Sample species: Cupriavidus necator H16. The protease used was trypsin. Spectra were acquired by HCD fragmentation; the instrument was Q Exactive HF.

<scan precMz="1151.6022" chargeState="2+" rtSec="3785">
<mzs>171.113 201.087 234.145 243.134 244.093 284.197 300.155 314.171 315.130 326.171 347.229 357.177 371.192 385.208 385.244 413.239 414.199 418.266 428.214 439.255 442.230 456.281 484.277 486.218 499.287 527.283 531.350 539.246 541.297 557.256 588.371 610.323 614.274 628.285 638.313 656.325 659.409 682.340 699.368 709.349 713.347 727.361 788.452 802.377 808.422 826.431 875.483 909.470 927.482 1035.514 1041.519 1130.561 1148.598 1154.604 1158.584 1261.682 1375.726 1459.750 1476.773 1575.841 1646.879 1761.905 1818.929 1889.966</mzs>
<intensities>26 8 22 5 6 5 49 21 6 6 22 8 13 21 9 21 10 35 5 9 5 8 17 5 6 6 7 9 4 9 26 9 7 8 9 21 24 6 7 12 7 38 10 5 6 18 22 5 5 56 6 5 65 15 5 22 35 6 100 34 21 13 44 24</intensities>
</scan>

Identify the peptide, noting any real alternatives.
{"VAELAGDAVTNIIC[+57.0215]SEAGLALSK": 0.99}

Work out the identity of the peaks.
  171.113 b2
  201.087 int AE
  234.145 y2
  243.134 int EL
  244.093 int AGD
  300.155 b3
  314.171 int AEL
  315.130 int AGDA
  347.229 y3
  357.177 int LAGD
  371.192 int ELAG
  385.208 int AELA
  385.244 a4
  413.239 b4
  418.266 y4
  456.281 a5
  484.277 b5
  531.350 y5
  541.297 b6
  588.371 y6
  638.313 b7-H2O
  656.325 b7
  659.409 y7
  699.368 a8
  709.349 b8-H2O
  727.361 b8
  788.452 y8
  808.422 b9-H2O
  826.431 b9
  875.483 y9
  909.470 b10-H2O
  927.482 b10
  1035.514 y10
  1041.519 b11
  1148.598 y11
  1154.604 b12
  1261.682 y12
  1375.726 y13
  1459.750 y14-NH3
  1476.773 y14
  1575.841 y15
  1646.879 y16
  1761.905 y17
  1818.929 y18
  1889.966 y19

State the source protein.
ABC-type transporter, periplasmic component: HAAT family (livK2, Q0K7B6), residues 283 to 305.

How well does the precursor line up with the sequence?
The deviation from the calculated m/z of 1151.6016 is +0.5 ppm.